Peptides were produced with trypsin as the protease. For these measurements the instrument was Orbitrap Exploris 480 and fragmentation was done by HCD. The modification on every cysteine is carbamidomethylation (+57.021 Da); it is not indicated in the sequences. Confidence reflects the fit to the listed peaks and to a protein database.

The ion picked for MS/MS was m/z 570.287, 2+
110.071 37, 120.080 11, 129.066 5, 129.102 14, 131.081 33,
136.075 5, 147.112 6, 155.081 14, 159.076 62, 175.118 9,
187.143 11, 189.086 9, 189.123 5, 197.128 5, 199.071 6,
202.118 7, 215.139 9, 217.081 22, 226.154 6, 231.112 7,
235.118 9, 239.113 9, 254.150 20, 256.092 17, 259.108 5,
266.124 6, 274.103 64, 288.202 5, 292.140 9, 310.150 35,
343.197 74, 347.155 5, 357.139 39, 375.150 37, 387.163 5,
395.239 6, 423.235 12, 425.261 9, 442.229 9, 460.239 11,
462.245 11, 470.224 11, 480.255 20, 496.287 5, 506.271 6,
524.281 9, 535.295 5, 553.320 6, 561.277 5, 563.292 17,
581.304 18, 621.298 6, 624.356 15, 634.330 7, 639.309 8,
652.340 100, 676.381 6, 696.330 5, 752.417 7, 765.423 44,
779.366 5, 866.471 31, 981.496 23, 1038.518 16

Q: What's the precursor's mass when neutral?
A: Neutral mass = 2 × (m/z − 1.00728) = 1138.559 Da.

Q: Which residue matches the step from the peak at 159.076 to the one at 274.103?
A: Measured gap 115.027 versus residue mass 115.027: a match to aspartate (D).

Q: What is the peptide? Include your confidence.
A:
1. TGDTIATHPGVA	99%

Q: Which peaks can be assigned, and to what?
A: {"652.34": "y7", "343.20": "y4", "274.10": "b3", "159.08": "b2", "765.42": "y8", "357.14": "b4-H2O", "110.07": "H immonium", "375.15": "b4", "310.15": "int ATH", "131.08": "a2", "866.47": "y9", "981.50": "y10", "217.08": "int DT", "480.26": "y5", "254.15": "int PGV", "581.30": "y6", "256.09": "b3-H2O", "563.29": "y6-H2O", "1038.52": "y11", "155.08": "int PG", "423.24": "int IATH", "187.14": "int TI-CO", "470.22": "b5-H2O", "215.14": "int TI", "235.12": "int HP", "189.09": "int DT-CO", "292.14": "int HPG", "239.11": "int TH", "634.33": "y7-H2O", "199.07": "int DT-H2O", "347.16": "a4", "189.12": "y2", "561.28": "precursor-H2O++", "197.13": "int TI-H2O", "779.37": "b8-H2O"}

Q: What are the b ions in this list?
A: b2, b3 and b4.

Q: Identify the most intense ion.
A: The signal at m/z 652.340 corresponds to y7, namely the last 7 residues (ATHPGVA), charge 1+.

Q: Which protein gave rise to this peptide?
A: Cruciferin BnC1 (BnC1, P33523, Brassica napus), residues 174 to 185 (not unique: other genes encoding it, 8).

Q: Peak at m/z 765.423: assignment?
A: The signal at m/z 765.423 corresponds to y8, namely the last 8 residues (IATHPGVA), charge 1+.